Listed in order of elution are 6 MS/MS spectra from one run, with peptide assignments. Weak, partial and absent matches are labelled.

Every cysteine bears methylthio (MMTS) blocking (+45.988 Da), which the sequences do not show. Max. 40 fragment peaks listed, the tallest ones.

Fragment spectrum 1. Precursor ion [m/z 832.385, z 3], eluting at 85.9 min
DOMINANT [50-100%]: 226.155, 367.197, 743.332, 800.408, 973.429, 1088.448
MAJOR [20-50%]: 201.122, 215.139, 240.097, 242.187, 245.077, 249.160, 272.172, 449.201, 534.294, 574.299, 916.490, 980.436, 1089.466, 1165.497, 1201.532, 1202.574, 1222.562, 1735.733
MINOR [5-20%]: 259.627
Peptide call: LKYEPKPDSSM(ox)LDTEGFGDGYK as its M+2 isotope
Conf.: strong, 85%
Annotated peaks: {"743.332": "y7", "226.155": "internal PK", "973.429": "y9", "1088.448": "y10", "367.197": "y3", "1201.532": "y11", "1165.497": "b21-NH3++", "980.436": "y18++", "534.294": "b4", "242.187": "b2"}

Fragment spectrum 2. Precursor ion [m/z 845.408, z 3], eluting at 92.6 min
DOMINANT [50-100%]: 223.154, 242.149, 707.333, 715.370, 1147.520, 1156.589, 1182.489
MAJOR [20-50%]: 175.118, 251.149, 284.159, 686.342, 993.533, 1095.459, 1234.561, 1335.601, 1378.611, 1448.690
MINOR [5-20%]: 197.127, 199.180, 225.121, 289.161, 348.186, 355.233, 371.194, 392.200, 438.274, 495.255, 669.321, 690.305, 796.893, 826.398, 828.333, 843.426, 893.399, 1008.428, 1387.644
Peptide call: KSTAPSNPPIYPVSSN(deam)GEPDFSNK
Conf.: strong, 90%
Annotated peaks: {"707.333": "y6", "1182.489": "y11", "1156.589": "b11", "686.342": "b7", "993.533": "b10", "1378.611": "y13", "1095.459": "y10", "284.159": "internal PVS", "690.305": "y6-NH3", "893.399": "y8", "348.186": "y3", "669.321": "b7-NH3", "1008.428": "y9", "197.127": "internal PV", "495.255": "y4", "392.200": "b8++", "371.194": "b4-NH3"}

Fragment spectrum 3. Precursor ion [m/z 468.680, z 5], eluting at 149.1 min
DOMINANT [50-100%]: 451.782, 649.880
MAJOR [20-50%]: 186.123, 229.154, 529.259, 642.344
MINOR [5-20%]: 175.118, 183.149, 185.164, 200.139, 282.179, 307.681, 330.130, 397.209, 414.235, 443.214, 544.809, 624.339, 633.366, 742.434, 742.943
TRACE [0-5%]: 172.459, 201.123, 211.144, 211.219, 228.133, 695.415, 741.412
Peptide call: AKVDDLVLGKPLADLRPLFTR as its M+2 isotope
Conf.: very strong, 99%
Annotated peaks: {"649.880": "y11++", "451.782": "y7++", "186.123": "internal GK", "642.344": "b6", "529.259": "b5", "633.366": "y5", "414.235": "b4", "397.209": "b4-NH3", "183.149": "internal PL-CO", "742.434": "y13++", "443.214": "internal VDDL", "330.130": "internal VDD", "624.339": "b6-H2O", "175.118": "y1", "282.179": "b3-NH3", "544.809": "y9++", "200.139": "b2", "211.144": "internal PL", "741.412": "b7"}

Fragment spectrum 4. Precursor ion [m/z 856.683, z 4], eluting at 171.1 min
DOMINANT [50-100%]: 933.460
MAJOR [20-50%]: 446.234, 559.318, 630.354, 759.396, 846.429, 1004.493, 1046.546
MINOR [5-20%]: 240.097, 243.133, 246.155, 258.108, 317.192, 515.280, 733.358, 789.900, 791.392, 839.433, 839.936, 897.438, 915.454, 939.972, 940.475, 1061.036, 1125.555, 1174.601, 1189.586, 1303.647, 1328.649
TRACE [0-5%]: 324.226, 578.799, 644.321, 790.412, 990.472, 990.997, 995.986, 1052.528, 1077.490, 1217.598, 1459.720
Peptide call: DYQIKGLQWM(ox)VSLFNNHLNGILADEMGLGK as its M+3 isotope
Conf.: weak, 50%
Lower-ranked matches: DYQIKGLQWM(ox)VSLFN(deam)NHLNGILADEMGLGK as its M+2 isotope, very weak, 5%
Deamidation and a 13C precursor both add about 1 Da.
Annotated peaks for the leading candidate: {"933.460": "y9", "1046.546": "y10", "791.392": "y15++", "839.936": "y16-H2O++ M+1", "839.433": "y16-H2O++", "789.900": "b13++", "733.358": "b12++", "915.454": "y9-H2O", "1217.598": "y12"}

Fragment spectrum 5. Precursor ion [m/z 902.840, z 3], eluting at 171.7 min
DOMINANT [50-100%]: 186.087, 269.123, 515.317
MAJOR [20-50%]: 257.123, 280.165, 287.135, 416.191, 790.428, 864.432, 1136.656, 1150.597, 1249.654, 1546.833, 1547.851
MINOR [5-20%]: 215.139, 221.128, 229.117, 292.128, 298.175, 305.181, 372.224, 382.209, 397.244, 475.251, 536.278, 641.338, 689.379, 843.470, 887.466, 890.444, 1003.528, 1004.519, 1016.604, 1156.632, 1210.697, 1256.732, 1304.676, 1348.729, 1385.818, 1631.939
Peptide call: NATFPGVQMKFVLQKLLTTIADAAK as its M+1 isotope
Conf.: strong, 90%
Annotated peaks: {"186.087": "b2", "269.123": "b3-H2O", "1136.656": "y21++", "287.135": "b3", "416.191": "b4-H2O", "790.428": "y8", "1016.604": "y10", "475.251": "y5", "382.209": "internal PGVQ", "641.338": "internal PGVQMK", "689.379": "y7"}

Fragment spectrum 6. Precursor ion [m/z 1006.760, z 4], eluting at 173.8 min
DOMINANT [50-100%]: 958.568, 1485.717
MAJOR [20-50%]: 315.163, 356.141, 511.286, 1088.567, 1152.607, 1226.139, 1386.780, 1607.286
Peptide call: LSNPVLNAPFPEEYFEGLTEEMKEALDLSIENVRK as its M+2 isotope
Conf.: weak, 55%
Annotated peaks: {"958.568": "y8", "1607.286": "y27++", "1226.139": "y21++", "1386.780": "y12", "511.286": "b5", "1152.607": "y20++", "315.163": "b3"}

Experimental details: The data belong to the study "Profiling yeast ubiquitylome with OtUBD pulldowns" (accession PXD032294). Biological source: Saccharomyces cerevisiae. Sample conditions: material: whole cell lysate, affinity pulldown eluate; medium: YPD; time: mid-exponential phase. Peptides were generated by digestion with trypsin. Recorded on Q Exactive.